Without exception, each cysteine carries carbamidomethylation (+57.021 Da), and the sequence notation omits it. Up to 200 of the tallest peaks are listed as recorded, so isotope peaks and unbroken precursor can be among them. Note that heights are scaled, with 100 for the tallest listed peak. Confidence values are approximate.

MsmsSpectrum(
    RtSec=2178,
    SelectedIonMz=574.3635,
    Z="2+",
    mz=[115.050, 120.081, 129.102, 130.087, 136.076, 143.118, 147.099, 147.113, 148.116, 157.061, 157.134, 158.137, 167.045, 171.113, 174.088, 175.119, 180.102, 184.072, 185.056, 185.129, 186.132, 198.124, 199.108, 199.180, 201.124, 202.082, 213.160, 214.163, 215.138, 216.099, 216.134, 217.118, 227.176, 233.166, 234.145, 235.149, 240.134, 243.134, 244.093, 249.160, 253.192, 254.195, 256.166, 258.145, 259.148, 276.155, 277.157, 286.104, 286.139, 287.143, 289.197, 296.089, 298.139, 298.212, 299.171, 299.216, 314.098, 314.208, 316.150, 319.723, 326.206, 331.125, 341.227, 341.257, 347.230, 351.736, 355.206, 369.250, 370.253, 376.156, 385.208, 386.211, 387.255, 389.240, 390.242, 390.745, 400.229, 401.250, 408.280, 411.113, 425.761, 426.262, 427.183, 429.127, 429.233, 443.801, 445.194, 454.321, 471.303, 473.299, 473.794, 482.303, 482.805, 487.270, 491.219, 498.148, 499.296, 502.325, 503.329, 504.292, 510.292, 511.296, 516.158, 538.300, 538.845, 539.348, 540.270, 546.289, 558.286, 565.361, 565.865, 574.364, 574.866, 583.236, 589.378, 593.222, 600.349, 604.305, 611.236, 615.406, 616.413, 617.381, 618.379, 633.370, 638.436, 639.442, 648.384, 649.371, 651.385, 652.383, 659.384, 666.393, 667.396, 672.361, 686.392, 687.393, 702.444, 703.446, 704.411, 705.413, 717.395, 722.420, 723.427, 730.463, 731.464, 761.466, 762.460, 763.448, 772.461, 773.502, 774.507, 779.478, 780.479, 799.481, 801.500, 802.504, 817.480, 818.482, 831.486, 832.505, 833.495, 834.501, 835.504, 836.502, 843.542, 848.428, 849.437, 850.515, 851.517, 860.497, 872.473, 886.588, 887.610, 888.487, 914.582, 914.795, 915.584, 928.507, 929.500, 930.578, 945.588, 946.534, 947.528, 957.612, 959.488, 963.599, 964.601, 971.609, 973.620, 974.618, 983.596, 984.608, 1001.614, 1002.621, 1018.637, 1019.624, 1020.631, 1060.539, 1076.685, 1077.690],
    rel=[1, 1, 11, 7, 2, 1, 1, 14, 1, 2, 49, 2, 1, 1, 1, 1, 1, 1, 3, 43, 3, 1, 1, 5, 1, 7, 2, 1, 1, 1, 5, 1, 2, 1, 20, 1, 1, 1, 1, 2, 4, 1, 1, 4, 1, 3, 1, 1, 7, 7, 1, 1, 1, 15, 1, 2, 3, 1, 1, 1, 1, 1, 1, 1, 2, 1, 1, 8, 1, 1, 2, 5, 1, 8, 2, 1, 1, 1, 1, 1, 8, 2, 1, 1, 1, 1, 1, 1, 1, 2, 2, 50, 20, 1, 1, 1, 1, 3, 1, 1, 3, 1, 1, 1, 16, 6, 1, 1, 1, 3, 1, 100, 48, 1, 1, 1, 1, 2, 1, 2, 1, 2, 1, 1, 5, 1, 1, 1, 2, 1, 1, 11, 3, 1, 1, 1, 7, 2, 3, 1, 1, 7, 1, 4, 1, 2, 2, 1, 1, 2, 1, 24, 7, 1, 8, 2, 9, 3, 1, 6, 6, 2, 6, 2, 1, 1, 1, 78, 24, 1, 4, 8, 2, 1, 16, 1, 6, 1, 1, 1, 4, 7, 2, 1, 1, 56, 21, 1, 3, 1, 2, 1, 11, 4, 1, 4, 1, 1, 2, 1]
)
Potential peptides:
* ALIAIRYLSK (0.99)
Mods: none
Formula: C54H94N14O13
Precursor mass error: -0.0 ppm
Bond coverage: 9 of 9
Residues the ladder does not order: none
Interpreted peaks:
- 129.102: y1-H2O
- 130.087: y1-NH3
- 136.076: Imm-Y
- 147.113: y1
- 148.116: y1 M+1
- 157.134: a2
- 158.137: a2 M+1
- 185.129: b2
- 186.132: b2 M+1
- 199.180: int(LI-CO)
- 201.124: int(LS)
- 216.134: y2-H2O
- 217.118: y2-NH3
- 227.176: int(LI)
- 234.145: y2
- 235.149: y2 M+1
- 249.160: int(YL-CO)
- 277.157: int(YL)
- 298.212: b3
- 299.216: b3 M+1
- 319.723: b6++
- 341.257: a4
- 347.230: y3
- 369.250: b4
- 370.253: b4 M+1
- 401.250: b7++
- 425.761: y7++
- 426.262: y7++ M+1
- 473.299: y8-H2O++
- 473.794: y8-NH3++
- 482.303: y8++
- 482.805: y8++ M+1
- 504.292: int(AIRY)
- 510.292: y4
- 511.296: y4 M+1
- 538.845: y9++
- 539.348: y9++ M+1
- 565.361: p-H2O++
- 565.865: p-H2O++ M+1
- 574.364: p++
- 574.866: p++ M+1
- 638.436: b6
- 639.442: b6 M+1
- 648.384: y5-H2O
- 649.371: y5-NH3
- 666.393: y5
- 667.396: y5 M+1
- 761.466: y6-H2O
- 773.502: a7
- 774.507: a7 M+1
- 779.478: y6
- 780.479: y6 M+1
- 801.500: b7
- 802.504: b7 M+1
- 832.505: y7-H2O
- 833.495: y7-NH3
- 834.501: y7-NH3 M+1
- 850.515: y7
- 851.517: y7 M+1
- 886.588: a8
- 914.582: b8
- 915.584: b8 M+1
- 945.588: y8-H2O
- 963.599: y8
- 964.601: y8 M+1
- 973.620: a9
- 974.618: a9 M+1
- 983.596: b9-H2O
- 1001.614: b9
- 1002.621: b9 M+1
- 1076.685: y9
- 1077.690: y9 M+1
Probable co-eluting peptide: GLQMILNSDR, 2+, precursor 573.80. Ions: b2 171.113, y1 175.119, b3 299.171, y4 491.219, y5 604.305, y7 848.428

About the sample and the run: The sample: run type: standard. Fragmentation: HCD. These are synthetic peptides, not a digest.